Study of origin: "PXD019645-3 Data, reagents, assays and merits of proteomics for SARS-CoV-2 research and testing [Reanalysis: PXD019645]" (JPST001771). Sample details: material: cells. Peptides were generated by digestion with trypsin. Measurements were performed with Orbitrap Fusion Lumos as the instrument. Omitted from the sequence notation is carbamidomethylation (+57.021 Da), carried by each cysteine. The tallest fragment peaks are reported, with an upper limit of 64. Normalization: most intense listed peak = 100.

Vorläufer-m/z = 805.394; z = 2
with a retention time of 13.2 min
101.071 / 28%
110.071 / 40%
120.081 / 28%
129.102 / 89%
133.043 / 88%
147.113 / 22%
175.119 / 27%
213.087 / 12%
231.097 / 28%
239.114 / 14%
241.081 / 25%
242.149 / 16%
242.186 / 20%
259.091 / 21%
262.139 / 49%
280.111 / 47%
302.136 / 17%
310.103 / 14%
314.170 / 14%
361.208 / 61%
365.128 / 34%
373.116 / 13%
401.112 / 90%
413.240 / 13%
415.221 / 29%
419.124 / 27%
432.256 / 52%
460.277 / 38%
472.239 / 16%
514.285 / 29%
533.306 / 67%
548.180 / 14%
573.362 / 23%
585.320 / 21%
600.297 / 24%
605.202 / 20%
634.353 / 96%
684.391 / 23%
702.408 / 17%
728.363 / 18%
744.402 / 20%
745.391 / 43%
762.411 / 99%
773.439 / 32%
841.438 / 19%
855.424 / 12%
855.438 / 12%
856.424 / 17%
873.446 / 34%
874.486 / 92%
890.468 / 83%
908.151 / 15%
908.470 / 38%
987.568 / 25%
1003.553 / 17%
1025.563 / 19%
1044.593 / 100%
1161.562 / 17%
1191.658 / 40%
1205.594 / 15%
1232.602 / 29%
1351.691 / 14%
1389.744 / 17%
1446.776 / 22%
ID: EECFGLTAELVVDK (0.99)
Formula: C70H112N16O25S | Monoisotopic mass: 1608.7705 Da | Bond coverage: 12 of 13 | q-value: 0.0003 | Neutral mass: 1608.773 Da | Order not fixed by the main ion series: none
Annotated peaks: y10 = 1044.593; y8 = 874.486; b3-H2O = 401.112; y1-H2O = 129.102; imm(C(cam)) = 133.043; y3 = 361.208; y2 = 262.139; y11 = 1191.658; y4 = 460.277; int(CFG) = 365.128; y7 = 773.439; y10-NH3^2 = 514.285; int(LTAE) = 415.221; a2 = 231.097; imm(F) = 120.081; b3 = 419.124; b2-H2O = 241.081; y9 = 987.568; y6-H2O = 684.391; y5 = 573.362; y1 = 147.113; b2 = 259.091; b5-H2O = 605.202; int(TAE) = 302.136; y6 = 702.408; int(AEL) = 314.170; y12 = 1351.691; b4-H2O = 548.180; int(AELV) = 413.240
Probable co-eluting peptide: LKENDQILAINHTPLDQNISHQQAIALLQQTTGSLR/5 at m/z 805.23, with y1 = 175.119; b2 = 242.186; y4 = 432.256; y5 = 533.306; b5 = 600.297; y6 = 634.353; y7 = 762.411; b7 = 841.438; y8 = 890.468; y9 = 1003.553; b9 = 1025.563; b12 = 1389.744